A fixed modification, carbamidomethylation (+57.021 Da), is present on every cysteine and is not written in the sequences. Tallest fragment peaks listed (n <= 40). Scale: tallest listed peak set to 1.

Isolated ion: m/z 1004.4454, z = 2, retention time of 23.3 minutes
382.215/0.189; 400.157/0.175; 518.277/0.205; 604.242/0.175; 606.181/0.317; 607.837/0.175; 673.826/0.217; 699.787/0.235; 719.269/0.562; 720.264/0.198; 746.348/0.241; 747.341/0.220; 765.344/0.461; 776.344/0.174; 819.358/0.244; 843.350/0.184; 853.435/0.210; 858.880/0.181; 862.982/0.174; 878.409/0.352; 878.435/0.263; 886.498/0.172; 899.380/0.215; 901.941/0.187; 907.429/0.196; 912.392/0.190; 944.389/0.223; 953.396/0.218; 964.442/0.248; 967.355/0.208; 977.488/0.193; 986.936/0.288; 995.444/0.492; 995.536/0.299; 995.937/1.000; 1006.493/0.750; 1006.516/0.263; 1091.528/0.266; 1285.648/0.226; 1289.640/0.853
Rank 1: LCENSDPTNVLSCHFSK
Estimated probability: 0.99
Mods: only the fixed ones
Formula: C83H130N24O30S2
Monoisotopic mass: 2006.8826 Da
Intensity explained: 43%
Species: Mus musculus
Residues whose order the peaks leave open: L1-N4, P7-T8, S12-C13, H14-K17
Ion assignments: 518.28 y4 | 604.24 b5 | 719.27 b6 | 746.35 y13²⁺ | 765.34 y6 | 858.88 y15-H2O²⁺ | 878.41 y7 | 977.49 y8 | 995.44 precursor-H2O²⁺ | 995.94 precursor-NH3²⁺ | 1091.53 y9 | 1289.64 y11

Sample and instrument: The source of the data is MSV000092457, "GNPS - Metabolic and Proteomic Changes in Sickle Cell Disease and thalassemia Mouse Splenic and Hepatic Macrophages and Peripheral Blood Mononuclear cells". The origin of the sample is Mus musculus. Sample details: material: spleen macrophages; health: beta-thalassemia; genotype: Hbbth3/+ (heterozygous beta1/beta2 globin deletion). Proteolytic enzyme: trypsin. The mass spectrometer was timsTOF Pro 2.